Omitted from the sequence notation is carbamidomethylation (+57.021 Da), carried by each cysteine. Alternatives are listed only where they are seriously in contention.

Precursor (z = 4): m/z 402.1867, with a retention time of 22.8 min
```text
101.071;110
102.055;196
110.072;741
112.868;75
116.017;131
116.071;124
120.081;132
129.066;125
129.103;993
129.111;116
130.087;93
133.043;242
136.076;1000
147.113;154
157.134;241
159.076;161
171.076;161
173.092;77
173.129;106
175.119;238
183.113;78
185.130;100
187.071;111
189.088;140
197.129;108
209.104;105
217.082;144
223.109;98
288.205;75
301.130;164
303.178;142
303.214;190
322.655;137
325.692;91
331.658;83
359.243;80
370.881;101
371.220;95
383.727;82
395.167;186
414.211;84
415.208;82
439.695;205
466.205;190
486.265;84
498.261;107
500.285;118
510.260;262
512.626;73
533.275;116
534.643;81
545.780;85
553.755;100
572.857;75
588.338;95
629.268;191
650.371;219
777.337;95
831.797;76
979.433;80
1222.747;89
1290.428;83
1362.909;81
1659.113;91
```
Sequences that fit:
#1 HAEGAYVTDEDDKR, 99%
Modified residues: none
Molecular formula: C66H100N20O27
Bond coverage: 10 of 13
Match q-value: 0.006
Observed mass: 1604.718 Da
Peak assignments:
```text
101.071;110 <unknown>
102.055;196 <imm E>
110.072;741 <imm H>
112.868;75 <unknown>
116.017;131 <unknown>
116.071;124 <unknown>
120.081;132 <unknown>
129.066;125 <unknown>
129.103;993 <unknown>
129.111;116 <unknown>
130.087;93 <unknown>
133.043;242 <unknown>
136.076;1000 <imm Y>
147.113;154 <unknown>
157.134;241 <unknown>
159.076;161 <unknown>
171.076;161 <unknown>
173.092;77 <unknown>
173.129;106 <unknown>
175.119;238 <y1>
183.113;78 <unknown>
185.130;100 <unknown>
187.071;111 <unknown>
189.088;140 <unknown>
197.129;108 <unknown>
209.104;105 <b2>
217.082;144 <unknown>
223.109;98 <unknown>
288.205;75 <unknown>
301.130;164 <unknown>
303.178;142 <unknown>
303.214;190 <y2>
322.655;137 <y5-H2O^2>
325.692;91 <unknown>
331.658;83 <y5^2>
359.243;80 <unknown>
370.881;101 <unknown>
371.220;95 <unknown>
383.727;82 <unknown>
395.167;186 <b4>
414.211;84 <unknown>
415.208;82 <unknown>
439.695;205 <y7^2>
466.205;190 <b5>
486.265;84 <unknown>
498.261;107 <unknown>
500.285;118 <unknown>
510.260;262 <unknown>
512.626;73 <unknown>
533.275;116 <y4>
534.643;81 <unknown>
545.780;85 <unknown>
553.755;100 <unknown>
572.857;75 <unknown>
588.338;95 <unknown>
629.268;191 <b6>
650.371;219 <unknown>
777.337;95 <y6>
831.797;76 <unknown>
979.433;80 <unknown>
1222.747;89 <unknown>
1290.428;83 <unknown>
1362.909;81 <unknown>
1659.113;91 <unknown>
```

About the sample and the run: Digestion of the proteins employed trypsin. Mass spectrometer: Q Exactive. Fragmentation method: HCD.